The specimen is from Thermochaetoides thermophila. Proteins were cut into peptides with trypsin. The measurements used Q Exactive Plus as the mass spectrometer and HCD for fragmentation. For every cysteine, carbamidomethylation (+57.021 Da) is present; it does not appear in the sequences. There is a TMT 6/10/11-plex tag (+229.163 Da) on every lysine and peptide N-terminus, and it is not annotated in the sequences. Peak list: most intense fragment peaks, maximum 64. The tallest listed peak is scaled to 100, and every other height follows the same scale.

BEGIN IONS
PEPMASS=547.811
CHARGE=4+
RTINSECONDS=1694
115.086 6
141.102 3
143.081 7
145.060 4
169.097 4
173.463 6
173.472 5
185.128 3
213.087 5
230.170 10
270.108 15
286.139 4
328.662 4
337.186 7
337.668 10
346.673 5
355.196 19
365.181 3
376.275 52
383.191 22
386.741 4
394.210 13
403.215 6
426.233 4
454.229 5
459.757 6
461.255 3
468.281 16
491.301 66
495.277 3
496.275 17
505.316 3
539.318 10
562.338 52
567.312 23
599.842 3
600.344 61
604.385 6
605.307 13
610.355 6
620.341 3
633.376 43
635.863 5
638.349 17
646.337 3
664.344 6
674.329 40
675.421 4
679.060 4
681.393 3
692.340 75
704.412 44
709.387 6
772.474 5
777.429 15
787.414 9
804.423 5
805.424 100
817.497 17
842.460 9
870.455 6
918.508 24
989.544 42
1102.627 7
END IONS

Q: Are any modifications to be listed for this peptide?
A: Yes. To be listed: deamidation on N11.

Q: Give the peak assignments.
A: AA-CO internal at 115.086, AP-CO internal at 141.102, AA internal at 143.081, SG internal at 145.060, AP internal at 169.097, LA internal at 185.128, PN[Deamidated] internal at 213.087, whole tag at 230.170, PN[Deamidated]G internal at 270.108, N[Deamidated]GL internal at 286.139, y1 at 376.275, PN[Deamidated]GL internal at 383.191, b3 at 461.255, y2 at 491.301, PN[Deamidated]GLL internal at 496.275, y3 at 562.338, PN[Deamidated]GLLA internal at 567.312, y10²⁺ at 600.344, b5 at 605.307, y4 at 633.376, y11²⁺ at 635.863, a6 at 664.344, b6-H2O at 674.329, b6 at 692.340, y5 at 704.412, a7 at 777.429, b7-H2O at 787.414, b7 at 805.424, y6 at 817.497, b8 at 918.508, b9 at 989.544, y9 at 1102.627

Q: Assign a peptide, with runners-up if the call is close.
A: SSGSGSLLAPN[Deamidated]GLLAAADK - probable

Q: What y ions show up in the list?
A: y1, y2, y3, y4, y5, y6, y9, y10 and y11.

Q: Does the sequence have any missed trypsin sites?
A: It has none.

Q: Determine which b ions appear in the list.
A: b3, b5, b6, b7, b8 and b9.